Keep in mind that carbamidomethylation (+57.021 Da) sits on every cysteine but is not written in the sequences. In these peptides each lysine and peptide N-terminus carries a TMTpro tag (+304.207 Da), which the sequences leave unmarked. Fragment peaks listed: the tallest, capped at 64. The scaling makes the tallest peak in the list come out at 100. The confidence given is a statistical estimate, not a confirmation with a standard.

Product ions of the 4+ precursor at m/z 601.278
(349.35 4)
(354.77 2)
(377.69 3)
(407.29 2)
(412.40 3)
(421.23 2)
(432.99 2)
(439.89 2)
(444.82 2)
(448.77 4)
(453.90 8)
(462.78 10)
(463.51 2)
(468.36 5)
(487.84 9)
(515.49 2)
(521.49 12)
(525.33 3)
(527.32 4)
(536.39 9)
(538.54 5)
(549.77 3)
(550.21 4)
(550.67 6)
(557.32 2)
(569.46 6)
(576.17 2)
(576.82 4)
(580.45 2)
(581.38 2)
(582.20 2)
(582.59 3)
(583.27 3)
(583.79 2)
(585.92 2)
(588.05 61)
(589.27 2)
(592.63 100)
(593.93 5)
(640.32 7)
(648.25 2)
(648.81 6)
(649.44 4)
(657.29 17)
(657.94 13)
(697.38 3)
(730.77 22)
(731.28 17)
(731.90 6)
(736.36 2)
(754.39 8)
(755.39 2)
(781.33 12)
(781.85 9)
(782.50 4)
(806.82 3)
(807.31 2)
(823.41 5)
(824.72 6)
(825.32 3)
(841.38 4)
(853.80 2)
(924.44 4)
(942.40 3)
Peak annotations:
y(11)^2 657.29
y(12)^2 +F 730.77
y(12)^3 487.84
y(13)^2 +T 781.33
y(13)^3 521.49
b(1) +Y 468.36
b(3) +GD 640.32
b(4) +G 697.38
b(5) +G 754.39
b(6) +S 841.38
b(7) +T 942.40
b(5) M+1 755.39
First choice: YGDGGSTFQSTTGHCVHMR
Match probability: 99%
Explained intensity: 22%
Backbone bonds with an ion: 7 of 18
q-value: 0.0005
Source protein: Heterogeneous nuclear ribonucleoprotein H (HNRNPH1, P31943)
Protein positions: 276-294
Organism: Homo sapiens
Order not fixed by the main ion series: G2-D3, Q9-R19

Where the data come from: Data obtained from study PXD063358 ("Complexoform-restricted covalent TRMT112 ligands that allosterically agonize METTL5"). The sample originates from Homo sapiens. Conditions of this sample: strain: Ramos; material: cells; extract: streptavidin enrichment of probe-labelled proteins (protein-directed ABPP); method: TMT multiplex, MS3, Orbitrap; multiplexed conditions: DMSO or competitors FWG-1A, FWG-1B, FWG-2A, FWG-2B (50 µM, 3 h) followed by alkyne probes FWG-3A, FWG-3B, FWG-4A, FWG-4B (10 µM, 1 h); fraction: 09. Digest: trypsin. Fragmentation method: CID. Low-resolution MS/MS; allow 0.5 m/z on fragment masses.